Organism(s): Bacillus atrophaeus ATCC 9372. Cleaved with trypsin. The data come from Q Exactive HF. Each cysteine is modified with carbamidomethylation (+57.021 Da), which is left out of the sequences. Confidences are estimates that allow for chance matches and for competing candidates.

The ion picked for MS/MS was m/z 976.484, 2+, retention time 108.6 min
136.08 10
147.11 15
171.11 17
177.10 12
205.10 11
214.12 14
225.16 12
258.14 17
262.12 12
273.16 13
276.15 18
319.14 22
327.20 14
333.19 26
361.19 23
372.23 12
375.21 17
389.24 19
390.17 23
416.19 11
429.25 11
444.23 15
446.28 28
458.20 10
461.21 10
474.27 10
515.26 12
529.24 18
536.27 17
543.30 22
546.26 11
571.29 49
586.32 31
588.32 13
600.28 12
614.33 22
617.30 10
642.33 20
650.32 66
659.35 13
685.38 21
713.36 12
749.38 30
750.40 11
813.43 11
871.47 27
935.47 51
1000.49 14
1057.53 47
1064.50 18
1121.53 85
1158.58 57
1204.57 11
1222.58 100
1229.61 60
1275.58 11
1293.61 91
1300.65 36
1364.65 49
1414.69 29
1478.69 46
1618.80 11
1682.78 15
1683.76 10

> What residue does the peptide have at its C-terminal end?
K = lysine.

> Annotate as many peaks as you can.
y1 (147.11), y2 (276.15), y3 (389.24), y4 (536.27), y5 (650.32), y6 (749.38), y7 (935.47), y8 (1064.50), y9 (1121.53), y10 (1222.58), y11 (1293.61), y12 (1364.65), y13 (1478.69), y15 (1682.78), b2 (171.11), b4 (327.20), b5 (474.27), b6 (588.32), b7 (659.35), y2-H2O (258.14), y5-CH4SO (586.32), y6-CH4SO (685.38), y7-CH4SO (871.47), y9-CH4SO (1057.53), y10-CH4SO (1158.58), y10-H2O (1204.57), y11-CH4SO (1229.61), y12-CH4SO (1300.65), y13-CH4SO (1414.69), b6-NH3 (571.29), b7-NH3 (642.33), b8-NH3 (713.36), b9-H2O (813.43), a5 (446.28), GF-CO internal (177.10), GF internal (205.10), VN internal (214.12), FN internal (262.12), GFN internal (319.14), GVGF internal (361.19), GFNA internal (390.17)

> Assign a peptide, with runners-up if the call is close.
IGVGFNAATGEWVNM(+15.99)IEK
Chance of being right: 0.99

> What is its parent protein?
Chaperonin GroEL (groEL, A0ABM5LTA9), residues 471 to 488.

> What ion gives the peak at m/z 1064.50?
The identity of the m/z 1064.50 peak is y8: the last 8 residues (EWVNMIEK), charge 1+.

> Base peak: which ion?
Assignment for m/z 1222.58: y10, i.e. the last 10 residues (TGEWVNMIEK), charge 1+.

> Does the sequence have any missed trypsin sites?
No site was missed.